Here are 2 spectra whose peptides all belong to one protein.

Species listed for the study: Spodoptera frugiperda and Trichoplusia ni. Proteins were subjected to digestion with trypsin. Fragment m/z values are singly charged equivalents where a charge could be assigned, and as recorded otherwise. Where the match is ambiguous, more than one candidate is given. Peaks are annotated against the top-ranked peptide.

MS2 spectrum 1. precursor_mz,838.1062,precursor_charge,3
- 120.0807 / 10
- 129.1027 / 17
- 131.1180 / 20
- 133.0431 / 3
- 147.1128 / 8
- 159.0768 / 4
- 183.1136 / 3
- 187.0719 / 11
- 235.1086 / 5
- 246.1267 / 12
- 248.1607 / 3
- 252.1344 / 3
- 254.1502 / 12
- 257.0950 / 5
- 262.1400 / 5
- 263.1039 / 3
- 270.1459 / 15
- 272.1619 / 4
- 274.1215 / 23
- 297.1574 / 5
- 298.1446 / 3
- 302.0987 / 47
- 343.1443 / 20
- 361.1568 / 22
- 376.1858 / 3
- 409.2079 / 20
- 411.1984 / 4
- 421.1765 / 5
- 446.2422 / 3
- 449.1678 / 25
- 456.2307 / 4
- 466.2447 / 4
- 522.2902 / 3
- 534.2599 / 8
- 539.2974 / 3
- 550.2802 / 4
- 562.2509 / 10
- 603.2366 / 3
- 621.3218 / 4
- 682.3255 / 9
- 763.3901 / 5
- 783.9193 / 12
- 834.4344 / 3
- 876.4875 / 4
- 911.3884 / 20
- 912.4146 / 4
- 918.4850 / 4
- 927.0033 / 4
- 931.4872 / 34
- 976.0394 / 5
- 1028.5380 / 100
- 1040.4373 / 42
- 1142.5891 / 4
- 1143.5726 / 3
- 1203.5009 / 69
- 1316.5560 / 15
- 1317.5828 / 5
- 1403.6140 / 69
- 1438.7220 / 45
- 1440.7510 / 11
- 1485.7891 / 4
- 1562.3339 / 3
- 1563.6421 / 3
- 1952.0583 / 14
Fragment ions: {"147.11": "y(1)", "248.16": "y(2)", "550.28": "y(5)", "621.32": "y(6)", "763.39": "y(8)", "834.43": "y(9)", "931.49": "y(10)", "466.24": "y(10)++", "1028.54": "y(11)", "1142.59": "y(12)", "1438.72": "y(15)", "783.92": "y(16)++", "976.04": "y(20)++", "187.07": "b(2)", "302.10": "b(3)", "449.17": "b(4)", "562.25": "b(5)", "129.10": "y(1)-H2O", "409.21": "y(9)-NH3++", "159.08": "a(2)", "534.26": "a(5)", "235.11": "int. N(+0.98)F-CO", "254.15": "int. VTA-H2O", "263.10": "int. N(+0.98)F", "272.16": "int. VTA", "297.16": "int. PAQ", "376.19": "int. N(+0.98)FI", "411.20": "int. PAQN", "120.08": "imm(F)"}
Ranking:
1. DAN(+0.98)FIVTAIKPAQNPPAAAASTNTK (prob. 99%)

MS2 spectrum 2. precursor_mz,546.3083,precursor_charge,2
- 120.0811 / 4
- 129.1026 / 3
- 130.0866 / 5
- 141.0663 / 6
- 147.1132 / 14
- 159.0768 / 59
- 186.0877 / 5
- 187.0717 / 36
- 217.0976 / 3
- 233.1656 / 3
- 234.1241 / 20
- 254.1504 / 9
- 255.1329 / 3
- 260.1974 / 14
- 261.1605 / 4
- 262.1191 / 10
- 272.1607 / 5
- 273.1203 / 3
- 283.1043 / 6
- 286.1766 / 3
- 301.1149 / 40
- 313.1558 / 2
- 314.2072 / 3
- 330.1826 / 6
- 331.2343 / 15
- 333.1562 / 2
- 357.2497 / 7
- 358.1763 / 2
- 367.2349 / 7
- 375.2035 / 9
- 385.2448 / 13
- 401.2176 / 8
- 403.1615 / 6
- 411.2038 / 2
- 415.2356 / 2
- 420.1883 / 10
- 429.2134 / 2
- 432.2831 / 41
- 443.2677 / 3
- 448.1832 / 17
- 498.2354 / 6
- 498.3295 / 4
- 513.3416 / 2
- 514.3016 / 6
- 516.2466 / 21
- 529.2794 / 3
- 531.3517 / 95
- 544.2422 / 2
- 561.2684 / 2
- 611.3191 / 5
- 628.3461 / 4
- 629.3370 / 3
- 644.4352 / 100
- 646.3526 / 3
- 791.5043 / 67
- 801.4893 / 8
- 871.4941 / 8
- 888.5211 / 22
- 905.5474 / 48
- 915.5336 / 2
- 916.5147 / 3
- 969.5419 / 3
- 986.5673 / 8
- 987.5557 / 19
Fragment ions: {"147.11": "y(1)", "260.20": "y(2)", "331.23": "y(3)", "432.28": "y(4)", "531.35": "y(5)", "644.44": "y(6)", "791.50": "y(7)", "905.55": "y(8)", "187.07": "b(2)", "301.11": "b(3)", "448.18": "b(4)", "561.27": "b(5)", "129.10": "y(1)-H2O", "130.09": "y(1)-NH3", "314.21": "y(3)-NH3", "513.34": "y(5)-H2O", "888.52": "y(8)-NH3", "283.10": "b(3)-H2O", "544.24": "b(5)-NH3", "159.08": "a(2)", "273.12": "a(3)", "420.19": "a(4)", "186.09": "int. AN", "233.17": "int. FI-CO", "234.12": "int. NF-CO", "254.15": "int. VTA-H2O", "261.16": "int. FI", "262.12": "int. NF", "272.16": "int. VTA", "286.18": "int. TAI", "333.16": "int. ANF", "375.20": "int. NFI", "385.24": "int. IVTA", "120.08": "imm(F)"}
Ranking:
1. DANFIVTAIK (prob. 99%)

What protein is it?
Ice-structuring glycoprotein-like isoform X1 (LOC113507722, A0A7E5WZZ1, Trichoplusia ni).

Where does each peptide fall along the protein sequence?
DANFIVTAIK (101-110), DANFIVTAIKPAQNPPAAAASTNTK (101-125).

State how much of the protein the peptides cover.
That is 25 of 338 residues, so 7%.